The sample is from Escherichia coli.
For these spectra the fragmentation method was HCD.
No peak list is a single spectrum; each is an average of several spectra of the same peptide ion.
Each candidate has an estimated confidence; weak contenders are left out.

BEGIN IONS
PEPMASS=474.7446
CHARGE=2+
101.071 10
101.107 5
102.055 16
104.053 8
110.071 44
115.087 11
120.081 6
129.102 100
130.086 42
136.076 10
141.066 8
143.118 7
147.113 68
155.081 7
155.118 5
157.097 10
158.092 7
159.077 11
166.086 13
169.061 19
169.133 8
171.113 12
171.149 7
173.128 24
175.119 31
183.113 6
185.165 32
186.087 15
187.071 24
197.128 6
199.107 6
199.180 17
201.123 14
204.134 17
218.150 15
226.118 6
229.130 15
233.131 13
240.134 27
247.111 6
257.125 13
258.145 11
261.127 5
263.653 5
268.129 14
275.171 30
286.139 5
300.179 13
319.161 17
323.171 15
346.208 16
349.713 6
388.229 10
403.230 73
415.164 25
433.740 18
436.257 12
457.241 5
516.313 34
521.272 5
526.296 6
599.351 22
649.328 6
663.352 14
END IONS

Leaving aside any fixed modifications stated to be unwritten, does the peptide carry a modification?
Yes. Modification(s): oxidation on M4.

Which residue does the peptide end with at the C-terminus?
Lysine, K.

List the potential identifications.
EGVM[+15.9949]IGAGAK
Reliability: 0.99

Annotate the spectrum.
mz,ion
129.102,y(1)-H2O
403.230,y(5)
147.113,y(1)
130.086,y(1)-NH3
516.313,y(6)
275.171,y(3)
415.164,b(4)-H2O
187.071,b(2)
599.351,y(7)-CH4SO
169.061,b(2)-H2O
102.055,a(1)
346.208,y(4)
186.087,internal GAG
218.150,y(2)
663.352,y(7)
201.123,y(2)-NH3
268.129,b(3)-H2O
257.125,internal GAGA
233.131,internal M[+15.9949]I-CO
171.113,internal IG
258.145,a(3)
159.077,a(2)
157.097,internal GV
104.053,immonium M
143.118,internal IG-CO
247.111,internal VM[+15.9949]
286.139,b(3)
101.107,immonium K
261.127,internal M[+15.9949]I

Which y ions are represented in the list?
y1, y2, y3, y4, y5, y6 and y7.